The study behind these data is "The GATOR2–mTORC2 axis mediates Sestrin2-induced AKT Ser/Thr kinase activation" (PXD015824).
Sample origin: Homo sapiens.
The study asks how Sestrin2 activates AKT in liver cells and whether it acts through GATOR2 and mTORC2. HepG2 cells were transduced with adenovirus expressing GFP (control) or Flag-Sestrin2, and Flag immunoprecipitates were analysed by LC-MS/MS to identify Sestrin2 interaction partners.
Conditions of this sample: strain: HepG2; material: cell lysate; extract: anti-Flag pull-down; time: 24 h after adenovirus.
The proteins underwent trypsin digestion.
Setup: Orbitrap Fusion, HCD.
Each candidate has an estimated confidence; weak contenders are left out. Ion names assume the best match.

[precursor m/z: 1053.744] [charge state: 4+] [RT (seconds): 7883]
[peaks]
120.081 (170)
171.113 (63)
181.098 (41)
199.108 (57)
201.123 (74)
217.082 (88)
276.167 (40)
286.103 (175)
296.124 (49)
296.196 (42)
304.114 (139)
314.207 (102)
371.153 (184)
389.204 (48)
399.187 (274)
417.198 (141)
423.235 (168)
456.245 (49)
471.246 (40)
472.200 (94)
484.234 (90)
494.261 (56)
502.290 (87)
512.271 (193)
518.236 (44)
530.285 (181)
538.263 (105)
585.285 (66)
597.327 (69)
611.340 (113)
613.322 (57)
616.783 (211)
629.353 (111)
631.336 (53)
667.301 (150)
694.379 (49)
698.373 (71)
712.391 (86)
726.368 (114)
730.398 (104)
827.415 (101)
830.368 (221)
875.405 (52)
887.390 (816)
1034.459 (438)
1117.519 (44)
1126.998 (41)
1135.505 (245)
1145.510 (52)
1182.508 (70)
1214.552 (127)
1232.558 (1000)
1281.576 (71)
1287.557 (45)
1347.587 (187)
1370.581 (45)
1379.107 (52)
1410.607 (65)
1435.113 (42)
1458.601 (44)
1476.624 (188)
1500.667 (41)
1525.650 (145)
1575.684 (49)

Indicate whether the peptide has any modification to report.
Yes. The peptide carries the following: carbamidomethylation on C23.

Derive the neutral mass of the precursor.
Neutral mass: 4210.947 Da; formula: (m/z − 1.00728) × 4.

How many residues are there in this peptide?
A total of 37 residues.

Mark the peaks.
276.167 → y2 +TR
423.235 → y3 +F
538.263 → y4 +D
667.301 → y5 +E
830.368 → y6 +Y
887.390 → y7 +G
1034.459 → y8 +F
1135.505 → y9 +T
1232.558 → y10 +P
616.783 → y10(2+)
1347.587 → y11 +D
1476.624 → y12 +E
1575.684 → y13 +V
1379.107 → y23(2+)
217.082 → b2 +SE
304.114 → b3 +S
417.198 → b4 +L
530.285 → b5 +L
629.353 → b6 +V
730.398 → b7 +T
1214.552 → y10-18
1370.581 → y23-17(2+)
1435.113 → y24-17(2+)
286.103 → b3-18
399.187 → b4-18
512.271 → b5-18
611.340 → b6-18
712.391 → b7-18
389.204 → a4
502.290 → a5
171.113 → int TP-28
181.098 → int TP-18
199.108 → int TP
201.123 → int SL
296.196 → int SLL-18
314.207 → int SLL
471.246 → int DILE
597.327 → int PSADIL
120.081 → F immonium

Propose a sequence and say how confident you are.
SESLLVTPSADILEPSPHPDMLC(+57.02)FVEDPTFGYEDFTR (99%)